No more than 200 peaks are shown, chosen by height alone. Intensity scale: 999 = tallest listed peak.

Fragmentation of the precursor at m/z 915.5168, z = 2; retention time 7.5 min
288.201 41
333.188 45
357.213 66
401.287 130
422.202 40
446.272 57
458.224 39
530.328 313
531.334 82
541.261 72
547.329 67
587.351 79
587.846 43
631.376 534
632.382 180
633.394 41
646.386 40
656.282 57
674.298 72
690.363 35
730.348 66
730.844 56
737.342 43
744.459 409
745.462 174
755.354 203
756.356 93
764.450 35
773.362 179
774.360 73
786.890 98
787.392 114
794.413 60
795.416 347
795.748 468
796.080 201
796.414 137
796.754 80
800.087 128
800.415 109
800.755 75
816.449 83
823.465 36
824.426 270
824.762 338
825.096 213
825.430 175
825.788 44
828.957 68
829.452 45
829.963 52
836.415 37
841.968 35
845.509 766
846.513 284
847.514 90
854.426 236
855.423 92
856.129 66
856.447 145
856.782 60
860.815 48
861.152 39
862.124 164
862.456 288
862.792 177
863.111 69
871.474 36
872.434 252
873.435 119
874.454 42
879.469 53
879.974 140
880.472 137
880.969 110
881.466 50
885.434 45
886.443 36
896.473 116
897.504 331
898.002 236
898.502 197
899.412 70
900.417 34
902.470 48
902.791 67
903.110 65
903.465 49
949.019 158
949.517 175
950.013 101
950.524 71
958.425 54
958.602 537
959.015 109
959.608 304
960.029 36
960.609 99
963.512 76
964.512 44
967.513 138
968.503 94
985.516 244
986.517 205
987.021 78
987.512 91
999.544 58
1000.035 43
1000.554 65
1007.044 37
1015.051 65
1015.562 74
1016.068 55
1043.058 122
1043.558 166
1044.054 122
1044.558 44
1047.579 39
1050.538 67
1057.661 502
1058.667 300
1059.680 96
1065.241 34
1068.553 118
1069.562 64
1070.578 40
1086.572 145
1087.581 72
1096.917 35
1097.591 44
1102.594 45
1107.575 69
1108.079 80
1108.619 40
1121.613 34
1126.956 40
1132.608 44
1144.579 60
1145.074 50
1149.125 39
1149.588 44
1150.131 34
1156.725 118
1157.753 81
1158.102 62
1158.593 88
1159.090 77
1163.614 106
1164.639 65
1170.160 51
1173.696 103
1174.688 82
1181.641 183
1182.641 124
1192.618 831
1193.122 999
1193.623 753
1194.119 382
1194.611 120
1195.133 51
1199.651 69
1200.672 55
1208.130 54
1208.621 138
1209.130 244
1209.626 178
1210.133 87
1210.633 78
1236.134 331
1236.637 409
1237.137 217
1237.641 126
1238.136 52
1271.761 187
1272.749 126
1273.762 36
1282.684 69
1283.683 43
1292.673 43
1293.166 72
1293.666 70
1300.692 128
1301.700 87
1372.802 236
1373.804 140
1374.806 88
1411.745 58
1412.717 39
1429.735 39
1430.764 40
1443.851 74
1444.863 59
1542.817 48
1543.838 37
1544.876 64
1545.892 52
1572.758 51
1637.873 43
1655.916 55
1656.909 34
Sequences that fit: {"EGVTATDVVLTLTELLR": 0.99}
Mods: none | Molecular formula: C80H140N20O28 | Monoisotopic mass: 1829.0146 Da | Mass error: +2.4 ppm | Bonds covered: 14 of 16 | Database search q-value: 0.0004 | Precursor neutral mass: 1829.019 Da | Order not shown by the fragments: E1-V3
Ions assigned: 288.201 [y2] | 401.287 [y3] | 458.224 [b5] | 530.328 [y4] | 531.334 [y4 isotope] | 541.261 [b6-H2O] | 631.376 [y5] | 632.382 [y5 isotope] | 656.282 [b7-H2O] | 674.298 [b7] | 744.459 [y6] | 745.462 [y6 isotope] | 755.354 [b8-H2O] | 756.356 [b8-H2O isotope] | 773.362 [b8] | 774.360 [b8 isotope] | 845.509 [y7] | 846.513 [y7 isotope] | 847.514 [y7 2nd isotope] | 854.426 [b9-H2O] | 855.423 [b9-H2O isotope] | 872.434 [b9] | 873.435 [b9 isotope] | 958.602 [y8] | 959.608 [y8 isotope] | 960.609 [y8 2nd isotope] | 967.513 [b10-H2O] | 985.516 [b10] | 986.517 [b10 isotope] | 987.512 [b10 2nd isotope] | 1057.661 [y9] | 1058.667 [y9 isotope] | 1059.680 [y9 2nd isotope] | 1068.553 [b11-H2O] | 1069.562 [b11-H2O isotope] | 1086.572 [b11] | 1087.581 [b11 isotope] | 1156.725 [y10] | 1181.641 [b12-H2O] | 1182.641 [b12-H2O isotope] | 1199.651 [b12] | 1271.761 [y11] | 1282.684 [b13-H2O] | 1283.683 [b13-H2O isotope] | 1300.692 [b13] | 1301.700 [b13 isotope] | 1372.802 [y12] | 1373.804 [y12 isotope] | 1374.806 [y12 2nd isotope] | 1411.745 [b14-H2O] | 1429.735 [b14] | 1443.851 [y13] | 1444.863 [y13 isotope] | 1542.817 [b15] | 1544.876 [y14] | 1545.892 [y14 isotope] | 1637.873 [b16-H2O] | 1655.916 [b16] | 1656.909 [b16 isotope]

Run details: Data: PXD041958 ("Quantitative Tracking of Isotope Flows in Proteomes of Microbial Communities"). Sample conditions: organism: acid mine drainage microbial community; material: biofilm; time: time point 0; setting: laboratory bioreactor, 40 °C, aerobic. The digestion used trypsin. Instrument: LTQ Orbitrap Velos; fragmentation: CID.